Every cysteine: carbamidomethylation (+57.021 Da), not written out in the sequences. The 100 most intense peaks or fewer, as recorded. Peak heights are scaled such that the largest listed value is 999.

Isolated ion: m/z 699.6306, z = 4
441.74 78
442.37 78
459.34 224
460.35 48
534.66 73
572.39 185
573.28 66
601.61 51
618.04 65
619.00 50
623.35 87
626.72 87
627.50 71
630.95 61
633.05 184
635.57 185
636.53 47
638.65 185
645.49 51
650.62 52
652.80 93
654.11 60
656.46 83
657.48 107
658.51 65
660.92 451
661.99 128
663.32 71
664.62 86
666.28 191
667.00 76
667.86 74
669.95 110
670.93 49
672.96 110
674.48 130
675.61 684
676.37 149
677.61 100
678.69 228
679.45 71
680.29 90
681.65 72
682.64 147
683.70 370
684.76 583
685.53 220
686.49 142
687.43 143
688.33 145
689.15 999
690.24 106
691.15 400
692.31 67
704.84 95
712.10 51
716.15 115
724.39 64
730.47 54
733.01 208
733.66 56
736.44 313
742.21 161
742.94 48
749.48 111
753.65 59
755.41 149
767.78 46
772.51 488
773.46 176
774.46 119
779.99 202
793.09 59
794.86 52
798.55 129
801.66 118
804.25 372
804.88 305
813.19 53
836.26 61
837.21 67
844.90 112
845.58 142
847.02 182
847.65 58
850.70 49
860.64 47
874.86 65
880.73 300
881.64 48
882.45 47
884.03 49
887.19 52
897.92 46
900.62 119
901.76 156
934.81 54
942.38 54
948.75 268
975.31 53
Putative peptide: (carb)-ITKFENAFLSHVISQHQSLLGNIR, probability 90%
PTMs: carbamylation on the N-terminus | Molecular formula: C125H199N37O36 | Calculated mass: 2794.4878 Da | Precursor error: +1.9 ppm | Cleavages seen: 10 of 23 | Species: Mus musculus | Order taken from the database: I1-K3, F4-F8, I13-H16, S18-L19, G21-R24
Fragment annotation: 459.34 y4 | 460.35 y4 13C | 572.39 y5 | 573.28 y5 13C | 675.61 b17 3+ | 683.70 y12 2+ | 716.15 b12 2+ | 733.01 y13 2+ | 772.51 y7 | 773.46 y7 13C | 801.66 y14 2+ | 804.25 y21 3+ | 844.90 y15 2+ | 900.62 y8 | 901.76 y16 2+ | 948.75 b16 2+

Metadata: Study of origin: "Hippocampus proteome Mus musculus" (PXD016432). Origin (species): Mus musculus. The protease here was trypsin. For these measurements the instrument was Orbitrap Fusion ETD and fragmentation was done by CID. Fragment tolerance: 0.5 m/z.